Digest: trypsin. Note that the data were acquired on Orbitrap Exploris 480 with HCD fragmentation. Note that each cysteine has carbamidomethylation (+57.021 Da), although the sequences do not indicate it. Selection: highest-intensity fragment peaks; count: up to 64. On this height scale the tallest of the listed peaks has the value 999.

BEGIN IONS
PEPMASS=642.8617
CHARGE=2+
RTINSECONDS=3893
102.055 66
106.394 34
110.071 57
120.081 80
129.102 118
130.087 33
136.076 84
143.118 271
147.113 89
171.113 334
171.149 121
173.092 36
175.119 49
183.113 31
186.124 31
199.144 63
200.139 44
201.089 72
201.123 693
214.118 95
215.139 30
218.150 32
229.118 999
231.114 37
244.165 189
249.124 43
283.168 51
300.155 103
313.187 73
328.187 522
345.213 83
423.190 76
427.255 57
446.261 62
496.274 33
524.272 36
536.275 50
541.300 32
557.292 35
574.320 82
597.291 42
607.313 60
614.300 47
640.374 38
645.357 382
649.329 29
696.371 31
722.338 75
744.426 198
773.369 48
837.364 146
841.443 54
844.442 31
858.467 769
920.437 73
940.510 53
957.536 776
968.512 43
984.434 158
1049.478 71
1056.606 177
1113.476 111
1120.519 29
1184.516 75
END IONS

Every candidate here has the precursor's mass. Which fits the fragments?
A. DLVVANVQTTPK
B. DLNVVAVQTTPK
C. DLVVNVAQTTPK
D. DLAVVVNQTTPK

Chosen: C (DLVVNVAQTTPK). b and y ions matched: 12 for A, 10 for B, 15 for C and 9 for D.

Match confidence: 0.99
Fragment matches: 147.113 = y1+ | 244.165 = y2+ | 345.213 = y3+ | 446.261 = y4+ | 574.320 = y5+ | 645.357 = y6+ | 744.426 = y7+ | 858.467 = y8+ | 957.536 = y9+ | 1056.606 = y10+ | 229.118 = b2+ | 328.187 = b3+ | 427.255 = b4+ | 541.300 = b5+ | 940.510 = b9+ | 129.102 = y1-H2O+ | 130.087 = y1-NH3+ | 557.292 = y5-NH3+ | 841.443 = y8-NH3+ | 524.272 = b5-NH3+ | 201.123 = a2+ | 171.149 = VV-CO internal | 186.124 = VN-CO internal | 199.144 = VV internal | 214.118 = VN internal | 313.187 = VVN internal
Probably mixed in: VAEFDDALM(ox)EK [z=2] - 171.113 = b2+ | 300.155 = b3+ | 423.190 = y3+ | 536.275 = y4+ | 607.313 = y5+ | 722.338 = y6+ | 837.364 = y7+ | 984.434 = y8+ | 1113.476 = y9+ | 1184.516 = y10+